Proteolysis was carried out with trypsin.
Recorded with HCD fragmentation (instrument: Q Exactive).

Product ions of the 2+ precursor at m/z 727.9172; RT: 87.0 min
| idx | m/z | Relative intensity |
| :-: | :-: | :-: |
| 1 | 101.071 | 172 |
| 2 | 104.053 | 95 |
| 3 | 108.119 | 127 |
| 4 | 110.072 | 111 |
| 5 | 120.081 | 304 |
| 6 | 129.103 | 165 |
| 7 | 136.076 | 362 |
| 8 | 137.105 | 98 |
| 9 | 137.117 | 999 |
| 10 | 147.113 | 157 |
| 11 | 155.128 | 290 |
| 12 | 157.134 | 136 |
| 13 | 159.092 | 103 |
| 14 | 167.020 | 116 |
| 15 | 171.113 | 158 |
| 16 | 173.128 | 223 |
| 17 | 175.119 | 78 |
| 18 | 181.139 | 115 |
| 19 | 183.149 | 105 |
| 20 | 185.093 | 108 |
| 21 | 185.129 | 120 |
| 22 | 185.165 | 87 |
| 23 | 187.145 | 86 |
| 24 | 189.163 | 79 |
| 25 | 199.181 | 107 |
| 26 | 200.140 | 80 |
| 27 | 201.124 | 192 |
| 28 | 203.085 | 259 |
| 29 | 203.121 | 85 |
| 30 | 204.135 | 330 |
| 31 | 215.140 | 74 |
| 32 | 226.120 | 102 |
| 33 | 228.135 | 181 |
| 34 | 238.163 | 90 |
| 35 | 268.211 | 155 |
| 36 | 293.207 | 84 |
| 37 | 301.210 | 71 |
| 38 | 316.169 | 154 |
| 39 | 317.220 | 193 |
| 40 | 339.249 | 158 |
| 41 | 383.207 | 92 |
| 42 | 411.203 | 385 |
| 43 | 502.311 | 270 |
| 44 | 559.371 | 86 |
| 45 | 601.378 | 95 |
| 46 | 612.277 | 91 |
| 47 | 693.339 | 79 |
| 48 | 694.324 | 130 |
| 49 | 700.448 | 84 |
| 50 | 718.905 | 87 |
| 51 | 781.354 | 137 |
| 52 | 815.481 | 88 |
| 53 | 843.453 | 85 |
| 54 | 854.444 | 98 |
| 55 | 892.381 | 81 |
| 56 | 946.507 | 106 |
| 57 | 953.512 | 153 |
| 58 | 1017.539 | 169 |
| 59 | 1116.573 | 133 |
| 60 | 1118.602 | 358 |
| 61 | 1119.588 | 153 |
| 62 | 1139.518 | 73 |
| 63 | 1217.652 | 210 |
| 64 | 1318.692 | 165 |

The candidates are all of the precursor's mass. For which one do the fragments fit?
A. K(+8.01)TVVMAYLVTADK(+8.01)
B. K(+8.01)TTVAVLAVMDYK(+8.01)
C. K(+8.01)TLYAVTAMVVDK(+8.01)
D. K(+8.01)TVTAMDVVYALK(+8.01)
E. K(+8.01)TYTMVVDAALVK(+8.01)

Option D. The counts of b and y ions that match are 5 for A, 6 for B, 4 for C, 16 for D and 4 for E.

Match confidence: near certain, 99%
Assigned peaks: 104.05 -> immonium M, 136.08 -> immonium Y, 137.12 -> y1-H2O, 155.13 -> y1, 238.16 -> b2, 268.21 -> y2, 339.25 -> y3, 502.31 -> y4, 601.38 -> y5, 700.45 -> y6, 718.91 -> p-H2O^2, 815.48 -> y7, 854.44 -> b8, 946.51 -> y8, 953.51 -> b9, 1017.54 -> y9, 1116.57 -> b10, 1118.60 -> y10, 1217.65 -> y11, 1318.69 -> y12